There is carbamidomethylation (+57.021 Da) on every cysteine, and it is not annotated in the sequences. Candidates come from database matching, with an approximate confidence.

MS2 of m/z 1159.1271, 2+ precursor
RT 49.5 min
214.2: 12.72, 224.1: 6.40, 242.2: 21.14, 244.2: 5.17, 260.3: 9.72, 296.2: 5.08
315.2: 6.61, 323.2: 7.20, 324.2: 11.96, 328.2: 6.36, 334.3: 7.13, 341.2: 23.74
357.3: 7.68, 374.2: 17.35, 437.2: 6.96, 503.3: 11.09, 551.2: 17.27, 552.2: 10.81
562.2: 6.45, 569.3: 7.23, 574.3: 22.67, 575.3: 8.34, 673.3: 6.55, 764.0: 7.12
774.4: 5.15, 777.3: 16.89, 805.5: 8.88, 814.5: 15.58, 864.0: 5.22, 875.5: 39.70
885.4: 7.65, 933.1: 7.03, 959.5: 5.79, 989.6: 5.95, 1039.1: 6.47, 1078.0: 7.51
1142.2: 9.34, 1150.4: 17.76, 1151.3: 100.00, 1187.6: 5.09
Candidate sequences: {"QLVLDPVHIDVENATVAENIK": "almost certain, 99%"}
Modified residues: none; Molecular formula: C102H169N27O34; Error: +3.1 ppm; Share of listed intensity explained: 57%; Cleavages seen: 12 of 20; Protein match: FMN-dependent NADPH-azoreductase (azr, O07529); Location: 133-153; Neutral mass: 2316.240 Da; Residues the ladder does not order: Q1-L2, L4-D5, P6-V7, H8-D10, V11-E12, N13-A14, I20-K21
Fragment annotation: y_2+ (260.3) | y_3+ (374.2) | y_4+ (503.3) | y_5+ (574.3) | y_6+ (673.3) | y_7+ (774.4) | y_9+ (959.5) | y_11+ (1187.6) | y_14++ (777.3) | y_16++ (875.5) | b_2+ (242.2) | b_3+ (341.2) | b_5+ (569.3) | y_3-NH3+ (357.3) | b_2-H2O+ (224.1) | b_3-H2O+ (323.2) | b_3-NH3+ (324.2) | b_4-NH3+ (437.2) | b_5-H2O+ (551.2) | b_8-NH3+ (885.4) | a_2+ (214.2) | precursor-H2O++ (1150.4) | y_5+ M+1 (575.3)

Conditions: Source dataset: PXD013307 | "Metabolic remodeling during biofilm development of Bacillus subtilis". Sample origin: Bacillus subtilis subsp. subtilis NCIB 3610 = ATCC 6051 = DSM 10. Sample details: strain: NCIB 3610; material: pellicle biofilm cells; time: 28 h. Enzyme: trypsin. Ion dissociation was performed by HCD. Low-resolution MS/MS; allow 0.5 m/z on fragment masses.